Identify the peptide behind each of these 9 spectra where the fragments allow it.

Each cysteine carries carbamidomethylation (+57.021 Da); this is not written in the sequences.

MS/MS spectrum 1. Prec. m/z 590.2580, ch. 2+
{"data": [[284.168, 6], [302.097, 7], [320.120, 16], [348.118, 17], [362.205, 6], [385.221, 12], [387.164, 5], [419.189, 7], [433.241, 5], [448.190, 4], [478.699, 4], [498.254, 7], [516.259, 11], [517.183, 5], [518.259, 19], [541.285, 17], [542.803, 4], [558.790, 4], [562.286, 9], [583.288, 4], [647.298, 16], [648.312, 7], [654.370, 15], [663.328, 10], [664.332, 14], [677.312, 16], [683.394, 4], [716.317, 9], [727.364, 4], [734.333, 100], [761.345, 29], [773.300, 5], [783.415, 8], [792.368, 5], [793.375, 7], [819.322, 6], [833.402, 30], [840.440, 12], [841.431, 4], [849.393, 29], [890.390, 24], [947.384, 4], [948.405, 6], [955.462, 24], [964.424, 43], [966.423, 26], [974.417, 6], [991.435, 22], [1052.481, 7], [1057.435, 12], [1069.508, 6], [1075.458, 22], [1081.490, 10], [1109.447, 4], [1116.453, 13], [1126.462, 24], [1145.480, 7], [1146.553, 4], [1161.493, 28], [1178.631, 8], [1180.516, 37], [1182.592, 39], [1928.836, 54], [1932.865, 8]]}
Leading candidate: SQN[Deamidated]GEFMTHK
Reliability: 0.99
Annotation: {"284.168": "y2+", "385.221": "y3+", "516.259": "y4+", "663.328": "y5+", "792.368": "y6+", "849.393": "y7+", "964.424": "y8+", "517.183": "b5+", "498.254": "y4-H2O+", "947.384": "y8-NH3+", "1075.458": "y9-NH3+"}

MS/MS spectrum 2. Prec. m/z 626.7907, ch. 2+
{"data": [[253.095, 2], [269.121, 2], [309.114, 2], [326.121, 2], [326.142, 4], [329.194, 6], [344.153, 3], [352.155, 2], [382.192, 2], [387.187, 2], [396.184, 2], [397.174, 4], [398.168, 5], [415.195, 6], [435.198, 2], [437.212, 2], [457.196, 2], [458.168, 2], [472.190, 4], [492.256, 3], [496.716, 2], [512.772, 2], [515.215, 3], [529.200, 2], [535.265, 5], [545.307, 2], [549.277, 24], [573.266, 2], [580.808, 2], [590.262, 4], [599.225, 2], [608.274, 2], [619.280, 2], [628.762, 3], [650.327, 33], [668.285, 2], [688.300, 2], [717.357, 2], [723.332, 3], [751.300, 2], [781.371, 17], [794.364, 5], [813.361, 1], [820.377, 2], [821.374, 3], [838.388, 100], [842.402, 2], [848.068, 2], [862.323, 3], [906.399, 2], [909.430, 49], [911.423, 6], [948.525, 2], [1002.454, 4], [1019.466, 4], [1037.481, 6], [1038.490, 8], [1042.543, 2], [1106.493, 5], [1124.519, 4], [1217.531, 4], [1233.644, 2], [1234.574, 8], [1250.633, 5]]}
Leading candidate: GASQAGMTGYGRP
Reliability: 0.99
Annotation: {"329.194": "y3+", "492.256": "y4+", "549.277": "y5+", "650.327": "y6+", "781.371": "y7+", "838.388": "y8+", "909.430": "y9+", "1037.481": "y10+", "1124.519": "y11+", "344.153": "b4+", "415.195": "b5+", "820.377": "y8-H2O+", "821.374": "y8-NH3+", "1019.466": "y10-H2O+", "1106.493": "y11-H2O+", "326.142": "b4-H2O+", "398.168": "b5-NH3+", "1038.490": "y10+ isotope"}

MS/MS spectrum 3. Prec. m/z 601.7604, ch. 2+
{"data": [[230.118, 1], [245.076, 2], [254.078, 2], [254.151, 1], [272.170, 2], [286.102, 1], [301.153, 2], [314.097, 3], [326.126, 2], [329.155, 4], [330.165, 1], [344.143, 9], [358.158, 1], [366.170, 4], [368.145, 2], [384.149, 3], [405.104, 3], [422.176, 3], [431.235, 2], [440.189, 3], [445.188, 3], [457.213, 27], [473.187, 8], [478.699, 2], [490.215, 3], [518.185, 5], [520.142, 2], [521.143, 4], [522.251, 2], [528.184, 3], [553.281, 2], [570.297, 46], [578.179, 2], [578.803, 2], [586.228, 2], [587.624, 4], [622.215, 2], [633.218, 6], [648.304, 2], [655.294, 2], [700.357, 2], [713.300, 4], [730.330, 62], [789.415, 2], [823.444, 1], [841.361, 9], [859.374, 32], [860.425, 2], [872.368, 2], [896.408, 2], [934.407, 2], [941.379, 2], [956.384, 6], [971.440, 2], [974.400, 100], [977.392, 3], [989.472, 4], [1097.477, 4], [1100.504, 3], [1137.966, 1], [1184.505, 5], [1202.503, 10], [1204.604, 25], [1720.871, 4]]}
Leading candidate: DIDECLQN[Ammonia-loss]GR
Reliability: 0.50
Lower-ranked matches: DIDECLQ[Ammonia-loss]NGR (0.20); none of these (0.30)
Too few site-determining ions to place the modification firmly.
Annotation (best match): {"329.155": "y3+", "457.213": "y4+", "570.297": "y5+", "730.330": "y6+", "859.374": "y7+", "974.400": "y8+", "344.143": "b3+", "473.187": "b4+", "633.218": "b5+", "440.189": "y4-NH3+", "553.281": "y5-NH3+", "713.300": "y6-NH3+", "841.361": "y7-H2O+", "956.384": "y8-H2O+", "478.699": "y8-H2O++", "445.188": "a4+", "1202.503": "precursor+", "245.076": "internal-DE", "358.158": "internal-IDE", "405.104": "internal-DEC"}

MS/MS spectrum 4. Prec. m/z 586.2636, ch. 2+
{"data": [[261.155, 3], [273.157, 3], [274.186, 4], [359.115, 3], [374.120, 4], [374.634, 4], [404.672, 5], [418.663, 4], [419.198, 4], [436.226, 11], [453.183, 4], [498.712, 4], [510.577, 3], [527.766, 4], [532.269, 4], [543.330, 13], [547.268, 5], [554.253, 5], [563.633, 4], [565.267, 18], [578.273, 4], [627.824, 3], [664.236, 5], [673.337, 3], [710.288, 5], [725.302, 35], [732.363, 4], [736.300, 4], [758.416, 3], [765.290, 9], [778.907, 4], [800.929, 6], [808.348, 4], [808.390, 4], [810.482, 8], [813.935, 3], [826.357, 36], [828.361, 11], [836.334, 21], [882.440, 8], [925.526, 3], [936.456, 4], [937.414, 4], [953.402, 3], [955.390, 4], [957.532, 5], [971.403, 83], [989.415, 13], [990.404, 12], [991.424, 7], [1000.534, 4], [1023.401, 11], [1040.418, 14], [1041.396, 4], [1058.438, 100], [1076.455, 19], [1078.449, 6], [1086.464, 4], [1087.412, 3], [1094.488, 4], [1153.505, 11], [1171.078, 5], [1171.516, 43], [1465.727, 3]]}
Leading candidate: no reliable match

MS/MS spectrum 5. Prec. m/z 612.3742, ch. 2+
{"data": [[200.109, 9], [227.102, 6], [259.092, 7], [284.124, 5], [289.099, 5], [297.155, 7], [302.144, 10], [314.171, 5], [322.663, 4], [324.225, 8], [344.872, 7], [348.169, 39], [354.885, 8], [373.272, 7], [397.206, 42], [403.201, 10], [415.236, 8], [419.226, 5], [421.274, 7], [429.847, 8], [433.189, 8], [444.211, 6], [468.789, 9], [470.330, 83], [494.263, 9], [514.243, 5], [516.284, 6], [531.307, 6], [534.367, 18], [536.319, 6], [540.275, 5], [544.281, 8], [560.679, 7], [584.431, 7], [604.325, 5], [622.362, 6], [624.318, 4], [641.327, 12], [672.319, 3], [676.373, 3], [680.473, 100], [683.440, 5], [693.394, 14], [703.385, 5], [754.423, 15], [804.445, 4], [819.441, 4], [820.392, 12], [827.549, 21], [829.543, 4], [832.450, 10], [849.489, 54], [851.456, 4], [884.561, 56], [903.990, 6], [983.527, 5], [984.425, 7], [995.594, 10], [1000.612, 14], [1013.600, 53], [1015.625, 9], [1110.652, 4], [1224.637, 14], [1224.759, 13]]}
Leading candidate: [Delta:H(2)C(2)]-LAEGFPLPLLK
Reliability: 0.80
Lower-ranked matches: none of these (0.20)
Annotation: {"470.330": "y4+", "680.473": "y6+", "827.549": "y7+", "884.561": "y8+", "1013.600": "y9+", "397.206": "b4+", "544.281": "b5+", "641.327": "b6+", "754.423": "b7+", "851.456": "b8+", "995.594": "y9-H2O+", "516.284": "a5+", "324.225": "internal-LPL", "415.236": "internal-GFPL", "534.367": "internal-PLPLL"}

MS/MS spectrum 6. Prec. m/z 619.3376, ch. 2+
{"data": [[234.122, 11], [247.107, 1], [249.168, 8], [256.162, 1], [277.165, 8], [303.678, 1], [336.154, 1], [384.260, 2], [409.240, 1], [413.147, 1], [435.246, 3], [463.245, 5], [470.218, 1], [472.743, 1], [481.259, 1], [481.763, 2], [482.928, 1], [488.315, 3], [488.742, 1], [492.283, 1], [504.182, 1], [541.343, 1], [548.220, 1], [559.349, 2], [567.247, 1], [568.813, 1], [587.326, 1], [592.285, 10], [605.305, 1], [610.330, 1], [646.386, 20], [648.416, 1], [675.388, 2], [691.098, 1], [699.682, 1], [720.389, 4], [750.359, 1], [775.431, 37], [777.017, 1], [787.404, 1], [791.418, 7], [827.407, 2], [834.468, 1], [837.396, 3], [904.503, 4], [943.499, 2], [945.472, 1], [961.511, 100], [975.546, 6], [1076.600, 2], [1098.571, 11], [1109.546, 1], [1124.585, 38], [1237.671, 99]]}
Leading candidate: [Delta:H(2)C(2)]-IHWESASLLR
Reliability: 0.80
Lower-ranked matches: none of these (0.20)
Annotation: {"488.315": "y4+", "559.349": "y5+", "646.386": "y6+", "775.431": "y7+", "961.511": "y8+", "481.259": "y8++", "1098.571": "y9+", "277.165": "b2+", "463.245": "b3+", "592.285": "b4+", "750.359": "b6+", "837.396": "b7+", "384.260": "y3-NH3+", "541.343": "y5-H2O+", "943.499": "y8-H2O+", "472.743": "y8-NH3++", "249.168": "a2+", "435.246": "a3+", "610.330": "precursor-H2O++", "1237.671": "precursor+"}

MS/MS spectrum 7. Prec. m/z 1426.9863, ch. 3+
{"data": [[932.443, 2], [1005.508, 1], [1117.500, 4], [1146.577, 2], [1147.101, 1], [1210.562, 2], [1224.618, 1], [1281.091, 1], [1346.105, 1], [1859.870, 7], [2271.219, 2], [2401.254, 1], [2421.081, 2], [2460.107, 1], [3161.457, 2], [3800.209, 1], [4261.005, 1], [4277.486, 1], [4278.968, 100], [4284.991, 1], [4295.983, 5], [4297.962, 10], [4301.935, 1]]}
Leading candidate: VEYTPYEEGLHSVDVTYD[Dehydrated]GSPVPSSPFQVPVTEGCDPSR
Reliability: 0.15
Lower-ranked matches: VEYTPYEEGLHSVDVTYDGS[Dehydrated]PVPSSPFQVPVTEGCDPSR (0.10); VEYTPYEEGLHSVDVT[Dehydrated]YDGSPVPSSPFQVPVTEGCDPSR (0.05); none of these (0.70)
Too few site-determining ions to place the modification firmly.
Annotation (best match): {"1117.500": "y10+", "1859.870": "y17+", "2460.107": "y23+", "1281.091": "y24++", "1210.562": "b22++", "1346.105": "b25++", "4278.968": "precursor+"}

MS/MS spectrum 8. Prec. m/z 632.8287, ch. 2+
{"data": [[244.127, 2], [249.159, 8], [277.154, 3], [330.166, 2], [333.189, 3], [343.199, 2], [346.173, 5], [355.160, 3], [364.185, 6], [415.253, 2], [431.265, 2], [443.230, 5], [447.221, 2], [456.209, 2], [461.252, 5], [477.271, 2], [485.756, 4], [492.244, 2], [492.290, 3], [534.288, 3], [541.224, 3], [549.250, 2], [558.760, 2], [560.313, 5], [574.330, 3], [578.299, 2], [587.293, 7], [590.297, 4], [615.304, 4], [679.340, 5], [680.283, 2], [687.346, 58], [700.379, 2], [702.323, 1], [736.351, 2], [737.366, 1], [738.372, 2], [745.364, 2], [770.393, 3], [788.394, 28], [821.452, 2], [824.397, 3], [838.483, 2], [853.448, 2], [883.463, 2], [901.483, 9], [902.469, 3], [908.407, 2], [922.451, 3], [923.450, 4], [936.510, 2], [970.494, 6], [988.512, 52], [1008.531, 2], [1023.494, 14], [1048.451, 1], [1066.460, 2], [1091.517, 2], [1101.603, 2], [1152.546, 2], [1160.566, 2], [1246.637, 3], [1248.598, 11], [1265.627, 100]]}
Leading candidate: no peptide assigned

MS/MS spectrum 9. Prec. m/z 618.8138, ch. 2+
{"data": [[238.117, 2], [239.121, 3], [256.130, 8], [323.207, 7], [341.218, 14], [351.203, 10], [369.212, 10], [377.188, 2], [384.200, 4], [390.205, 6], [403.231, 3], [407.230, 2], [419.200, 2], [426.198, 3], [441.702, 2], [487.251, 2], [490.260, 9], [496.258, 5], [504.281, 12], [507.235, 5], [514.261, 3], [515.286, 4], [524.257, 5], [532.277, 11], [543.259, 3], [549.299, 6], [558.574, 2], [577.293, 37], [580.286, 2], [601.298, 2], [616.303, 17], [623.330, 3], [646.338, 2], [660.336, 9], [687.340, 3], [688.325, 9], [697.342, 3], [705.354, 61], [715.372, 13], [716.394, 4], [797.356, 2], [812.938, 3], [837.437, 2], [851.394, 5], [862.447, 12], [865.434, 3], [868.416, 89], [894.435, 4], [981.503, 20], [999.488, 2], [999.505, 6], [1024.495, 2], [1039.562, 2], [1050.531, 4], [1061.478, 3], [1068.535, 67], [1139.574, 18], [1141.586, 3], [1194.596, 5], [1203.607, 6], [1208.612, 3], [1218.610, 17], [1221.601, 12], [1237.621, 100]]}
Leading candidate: PASLYQSSIDR
Reliability: 0.99
Annotation: {"403.231": "y3+", "490.260": "y4+", "577.293": "y5+", "705.354": "y6+", "868.416": "y7+", "981.503": "y8+", "1068.535": "y9+", "1139.574": "y10+", "256.130": "b3+", "369.212": "b4+", "532.277": "b5+", "660.336": "b6+", "687.340": "y6-H2O+", "688.325": "y6-NH3+", "851.394": "y7-NH3+", "426.198": "y7-NH3++", "1050.531": "y9-H2O+", "238.117": "b3-H2O+", "351.203": "b4-H2O+", "341.218": "a4+", "504.281": "a5+"}

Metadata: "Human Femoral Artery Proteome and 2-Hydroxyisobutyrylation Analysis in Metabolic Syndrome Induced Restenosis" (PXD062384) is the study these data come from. Species sampled: Homo sapiens. The proteins had been digested by trypsin. The mass spectrometer used for acquisition was timsTOF Pro. Fragment m/z values are singly charged equivalents where a charge could be assigned, and as recorded otherwise.